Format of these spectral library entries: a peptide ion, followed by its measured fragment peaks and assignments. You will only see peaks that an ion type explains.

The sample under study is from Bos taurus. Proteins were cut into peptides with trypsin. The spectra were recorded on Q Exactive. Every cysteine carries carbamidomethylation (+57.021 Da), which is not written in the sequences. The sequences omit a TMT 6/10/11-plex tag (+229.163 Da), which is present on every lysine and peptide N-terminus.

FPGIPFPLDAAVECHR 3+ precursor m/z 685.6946
<110.072, 95> (H immonium)
<120.081, 45> (F immonium)
<155.081, 40> (internal-PG)
<158.092, 38> (y1-NH3)
<175.119, 235> (y1)
<183.149, 318> (internal-IP-CO)
<187.071, 24> (internal-DA)
<211.144, 95> (internal-IP)
<217.133, 278> (internal-PF-CO)
<229.118, 24> (internal-LD)
<230.170, 218> (tag ion)
<245.128, 99> (internal-PF)
<258.109, 37> (internal-DAA)
<268.164, 26> (internal-PGI)
<295.151, 56> (y2-NH3)
<298.097, 42> (internal-CH)
<300.155, 17> (internal-LDA)
<312.178, 54> (y2)
<326.171, 308> (internal-PLD)
<349.243, 105> (a1)
<377.238, 444> (b1)
<397.208, 72> (internal-PLDA)
<455.181, 48> (y3-NH3)
<468.246, 44> (internal-PLDAA)
<472.209, 116> (y3)
<474.291, 23> (b2)
<503.317, 26> (a3)
<531.313, 549> (b3)
<570.293, 28> (internal-PFPLD)
<601.251, 131> (y4)
<616.402, 342> (a4)
<644.396, 999> (b4)
<683.291, 16> (y5-NH3)
<700.319, 143> (y5)
<741.452, 21> (b5)
<754.334, 18> (y6-NH3)
<771.356, 150> (y6)
<825.359, 23> (y7-NH3)
<842.393, 273> (y7)
<860.522, 103> (a6)
<888.517, 266> (b6)
<940.392, 30> (y8-NH3)
<957.419, 312> (y8)
<1070.504, 116> (y9)
<1167.557, 256> (y10)
<1314.631, 26> (y11)
Chance of being right: 99%

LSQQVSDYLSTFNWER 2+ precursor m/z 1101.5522
<101.071, 76> (Q immonium)
<120.081, 251> (F immonium)
<136.075, 356> (Y immonium)
<158.092, 44> (y1-NH3)
<159.091, 349> (W immonium)
<175.118, 342> (y1)
<230.169, 999> (tag ion)
<315.258, 172> (a1)
<343.253, 230> (b1)
<430.284, 136> (b2)
<530.351, 63> (a3)
<558.336, 96> (b3)
<658.407, 82> (a4)
<686.400, 189> (b4)
<757.478, 44> (a5)
<785.470, 170> (b5)
<939.424, 56> (y7)
<987.527, 216> (b7)
<1092.546, 56> (precursor-H2O(2+))
<1093.049, 116> (precursor-NH3(2+))
<1150.581, 71> (b8)
<1215.576, 236> (y9)
<1263.667, 62> (b9)
<1417.627, 104> (y11)
<1516.704, 69> (y12)
Chance of being right: 99%

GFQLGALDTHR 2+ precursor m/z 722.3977
<110.072, 690> (H immonium)
<112.087, 74> (R-NH3 immonium)
<120.081, 173> (F immonium)
<158.092, 158> (y1-NH3)
<175.119, 910> (y1)
<230.170, 999> (tag ion)
<239.114, 159> (internal-TH)
<259.197, 69> (a1)
<287.191, 231> (b1)
<295.151, 117> (y2-NH3)
<312.179, 117> (y2)
<396.198, 89> (y3-NH3)
<406.265, 145> (a2)
<413.225, 780> (y3)
<434.260, 151> (b2)
<511.222, 45> (y4-NH3)
<534.324, 86> (a3)
<562.318, 290> (b3)
<623.325, 41> (y5-H2O)
<647.408, 63> (a4)
<675.402, 114> (b4)
<713.391, 104> (precursor-H2O(2+))
<713.887, 183> (precursor-NH3(2+))
<732.425, 145> (b5)
<769.395, 110> (y7)
<775.467, 57> (a6)
<803.461, 162> (b6)
<882.478, 82> (y8)
<916.548, 63> (b7)
<1010.534, 53> (y9)
<1031.571, 375> (b8)
<1132.618, 74> (b9)
Chance of being right: 99%